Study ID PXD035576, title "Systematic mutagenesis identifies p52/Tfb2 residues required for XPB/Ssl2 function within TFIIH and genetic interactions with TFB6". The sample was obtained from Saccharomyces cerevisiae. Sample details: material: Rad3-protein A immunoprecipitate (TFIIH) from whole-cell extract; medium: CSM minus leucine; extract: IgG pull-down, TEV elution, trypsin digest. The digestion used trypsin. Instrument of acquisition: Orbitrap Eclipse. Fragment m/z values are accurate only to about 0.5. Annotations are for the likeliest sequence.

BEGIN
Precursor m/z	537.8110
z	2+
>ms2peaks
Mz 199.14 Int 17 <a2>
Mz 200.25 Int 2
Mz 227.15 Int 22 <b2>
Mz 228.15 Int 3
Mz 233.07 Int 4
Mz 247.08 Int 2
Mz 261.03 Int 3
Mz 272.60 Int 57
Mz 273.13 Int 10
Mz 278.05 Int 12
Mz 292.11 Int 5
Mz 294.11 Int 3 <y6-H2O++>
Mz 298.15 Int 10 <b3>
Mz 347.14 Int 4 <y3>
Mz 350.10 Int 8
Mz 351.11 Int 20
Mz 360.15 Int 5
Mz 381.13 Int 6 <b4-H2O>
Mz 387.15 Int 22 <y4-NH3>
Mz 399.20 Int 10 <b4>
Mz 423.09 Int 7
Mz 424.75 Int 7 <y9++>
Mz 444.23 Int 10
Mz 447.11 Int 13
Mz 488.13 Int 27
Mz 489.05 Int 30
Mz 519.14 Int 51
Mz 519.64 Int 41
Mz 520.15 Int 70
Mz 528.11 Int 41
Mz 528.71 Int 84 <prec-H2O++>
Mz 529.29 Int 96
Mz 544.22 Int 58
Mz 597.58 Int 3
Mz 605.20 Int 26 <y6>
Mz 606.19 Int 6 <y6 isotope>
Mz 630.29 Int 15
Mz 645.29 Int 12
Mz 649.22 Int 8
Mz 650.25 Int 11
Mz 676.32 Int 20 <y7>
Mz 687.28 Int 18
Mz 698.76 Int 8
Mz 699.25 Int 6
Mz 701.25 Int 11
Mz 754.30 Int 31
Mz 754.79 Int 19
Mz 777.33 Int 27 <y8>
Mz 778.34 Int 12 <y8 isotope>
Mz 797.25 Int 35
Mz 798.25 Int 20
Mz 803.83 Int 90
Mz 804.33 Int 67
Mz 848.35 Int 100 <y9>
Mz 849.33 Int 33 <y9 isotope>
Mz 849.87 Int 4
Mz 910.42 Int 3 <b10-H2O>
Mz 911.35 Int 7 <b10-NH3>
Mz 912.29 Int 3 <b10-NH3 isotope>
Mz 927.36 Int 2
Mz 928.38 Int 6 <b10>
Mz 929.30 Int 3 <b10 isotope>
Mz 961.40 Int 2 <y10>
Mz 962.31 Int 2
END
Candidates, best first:
  LLATASNGSLK [99%]
Theoretical neutral mass: 1073.6081 Da; Mass error: -0.6 ppm; Bonds covered: 7 of 10; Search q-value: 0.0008; Protein match: U3 small nucleolar RNA-associated protein 12 (DIP2, Q12220); Location: 405-415; Organism: Saccharomyces cerevisiae